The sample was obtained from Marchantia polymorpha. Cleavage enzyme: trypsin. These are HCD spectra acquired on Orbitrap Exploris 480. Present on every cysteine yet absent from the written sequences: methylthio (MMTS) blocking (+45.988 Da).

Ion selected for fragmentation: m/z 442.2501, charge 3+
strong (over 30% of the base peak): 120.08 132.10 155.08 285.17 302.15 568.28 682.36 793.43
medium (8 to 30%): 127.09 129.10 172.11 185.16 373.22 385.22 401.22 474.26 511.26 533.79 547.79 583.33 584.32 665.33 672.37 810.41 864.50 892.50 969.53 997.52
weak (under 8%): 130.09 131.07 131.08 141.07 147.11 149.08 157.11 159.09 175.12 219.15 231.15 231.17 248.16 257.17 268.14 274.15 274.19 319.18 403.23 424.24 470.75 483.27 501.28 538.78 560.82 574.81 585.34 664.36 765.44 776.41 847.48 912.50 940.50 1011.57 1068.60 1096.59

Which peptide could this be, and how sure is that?
RQPEGPKPGFVL, 99%

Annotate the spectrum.
132.10: y1, 231.17: y2, 285.17: b2, 511.26: b4, 568.28: b5, 665.33: b6, 793.43: b7, 474.26: b9²⁺, 547.79: b10²⁺, 268.14: b2-NH3, 776.41: b7-NH3, 538.78: b10-H2O²⁺, 257.17: a2, 483.27: a4, 765.44: a7, 302.15: int PGF, 401.22: int PGFV, 120.08: imm(F)